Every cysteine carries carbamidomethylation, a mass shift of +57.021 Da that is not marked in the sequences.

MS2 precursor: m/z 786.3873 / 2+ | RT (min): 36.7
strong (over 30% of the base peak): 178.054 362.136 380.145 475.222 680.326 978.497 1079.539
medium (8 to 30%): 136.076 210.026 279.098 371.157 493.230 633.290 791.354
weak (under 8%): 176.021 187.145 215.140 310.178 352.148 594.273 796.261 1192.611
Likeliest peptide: [Formyl]-SYTITGLQPGTDYK 40%
Peak assignments: 136.076 = Imm-Y, 187.145 = int(TI-CO), 215.140 = int(TI), 279.098 = b2, 310.178 = y2, 352.148 = a3, 362.136 = b3-H2O, 371.157 = int(PGTD), 380.145 = b3, 475.222 = b4-H2O, 493.230 = b4, 594.273 = b5, 633.290 = b6-H2O, 680.326 = y6, 791.354 = y7-NH3, 978.497 = y9, 1079.539 = y10, 1192.611 = y11

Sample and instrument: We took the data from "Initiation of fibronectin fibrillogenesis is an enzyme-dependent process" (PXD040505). The sample under study is from Homo sapiens. Proteins reduced with DTT, alkylated with iodoacetamide, trypsin digested in solution or in gel; C18 desalting; reverse-phase nanoLC on a Reprosil capillary; Q Exactive Plus or HF, positive mode, top 10 or top 18 HCD; MaxQuant or Andromeda search with lysine oxidation as a variable modification. Proteins were proteolysed with trypsin. Peptides were fragmented with HCD.